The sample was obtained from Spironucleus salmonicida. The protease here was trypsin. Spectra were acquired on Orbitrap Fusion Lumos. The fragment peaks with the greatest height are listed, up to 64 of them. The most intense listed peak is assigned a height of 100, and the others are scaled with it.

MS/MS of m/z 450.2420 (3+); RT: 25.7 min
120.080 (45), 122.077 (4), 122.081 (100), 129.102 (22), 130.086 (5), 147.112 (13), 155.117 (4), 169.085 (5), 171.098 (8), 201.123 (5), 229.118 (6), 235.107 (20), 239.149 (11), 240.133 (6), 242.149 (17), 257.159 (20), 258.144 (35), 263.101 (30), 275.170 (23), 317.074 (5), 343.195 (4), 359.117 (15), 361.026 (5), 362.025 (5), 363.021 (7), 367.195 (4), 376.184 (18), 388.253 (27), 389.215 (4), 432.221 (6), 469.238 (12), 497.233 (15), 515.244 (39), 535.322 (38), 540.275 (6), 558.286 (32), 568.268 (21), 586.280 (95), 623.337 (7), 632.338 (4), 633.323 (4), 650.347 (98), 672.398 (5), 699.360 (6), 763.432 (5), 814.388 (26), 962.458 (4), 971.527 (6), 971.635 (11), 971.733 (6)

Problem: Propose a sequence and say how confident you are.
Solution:
1) KVDGDALDFIQK	99%

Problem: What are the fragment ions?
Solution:
  147.11 y(1)
  275.17 y(2)
  388.25 y(3)
  535.32 y(4)
  650.35 y(5)
  763.43 y(6)
  343.20 b(3)
  515.24 b(5)
  586.28 b(6)
  699.36 b(7)
  814.39 b(8)
  129.10 y(1)-H2O
  130.09 y(1)-NH3
  257.16 y(2)-H2O
  258.14 y(2)-NH3
  632.34 y(5)-H2O
  633.32 y(5)-NH3
  497.23 b(5)-H2O
  568.27 b(6)-H2O
  558.29 a(6)
  201.12 internal-LD-CO
  229.12 internal-LD
  235.11 internal-DF-CO
  242.15 internal-IQ
  263.10 internal-DF
  359.12 internal-DGDA
  376.18 internal-LDF
  389.22 internal-FIQ
  120.08 Imm-F

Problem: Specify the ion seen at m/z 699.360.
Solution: The identity of the m/z 699.360 peak is b(7): the first 7 residues (KVDGDAL), charge 1+.

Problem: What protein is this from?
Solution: Kinase (SS50377_18486, V6LCH9), residues 1149 to 1160.

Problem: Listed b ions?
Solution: b3, b5, b6, b7 and b8.

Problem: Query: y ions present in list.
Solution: y1, y2, y3, y4, y5 and y6.